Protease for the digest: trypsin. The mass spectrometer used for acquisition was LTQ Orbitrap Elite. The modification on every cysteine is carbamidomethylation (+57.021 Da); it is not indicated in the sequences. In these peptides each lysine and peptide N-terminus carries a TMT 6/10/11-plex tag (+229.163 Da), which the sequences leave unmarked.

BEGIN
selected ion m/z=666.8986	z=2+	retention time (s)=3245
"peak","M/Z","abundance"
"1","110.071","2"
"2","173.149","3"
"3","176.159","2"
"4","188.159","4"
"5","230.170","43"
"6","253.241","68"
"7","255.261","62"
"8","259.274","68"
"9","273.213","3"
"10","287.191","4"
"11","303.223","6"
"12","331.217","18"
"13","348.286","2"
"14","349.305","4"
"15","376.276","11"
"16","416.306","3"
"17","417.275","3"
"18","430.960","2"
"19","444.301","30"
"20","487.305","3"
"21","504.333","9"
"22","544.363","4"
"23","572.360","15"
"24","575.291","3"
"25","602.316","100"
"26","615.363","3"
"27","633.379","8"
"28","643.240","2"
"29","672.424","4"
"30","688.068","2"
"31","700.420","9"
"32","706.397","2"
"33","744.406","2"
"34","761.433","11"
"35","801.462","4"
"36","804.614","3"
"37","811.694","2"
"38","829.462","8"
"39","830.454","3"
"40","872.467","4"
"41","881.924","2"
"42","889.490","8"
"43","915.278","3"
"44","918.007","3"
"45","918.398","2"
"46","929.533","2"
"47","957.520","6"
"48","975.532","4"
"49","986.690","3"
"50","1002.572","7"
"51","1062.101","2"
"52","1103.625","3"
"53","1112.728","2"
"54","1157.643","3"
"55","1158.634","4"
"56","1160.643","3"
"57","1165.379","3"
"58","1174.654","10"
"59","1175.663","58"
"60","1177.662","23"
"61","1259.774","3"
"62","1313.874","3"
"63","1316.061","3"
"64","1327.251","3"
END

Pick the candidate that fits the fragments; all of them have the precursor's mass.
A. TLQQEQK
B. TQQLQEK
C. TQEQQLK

A, TLQQEQK.

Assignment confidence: 0.99
Labelled peaks:
whole tag 230.170
b2 444.301
b1 331.217
b3 572.360
y4 761.433
y1 376.276
y2 504.333
b4 700.420
y5 889.490
y3 633.379
b5 829.462
y6 1002.572
b6 957.520
a1 303.223
a4 672.424
y5-NH3 872.467
a5 801.462
a3 544.363
y3-H2O 615.363
y2-NH3 487.305
a2 416.306
y4-NH3 744.406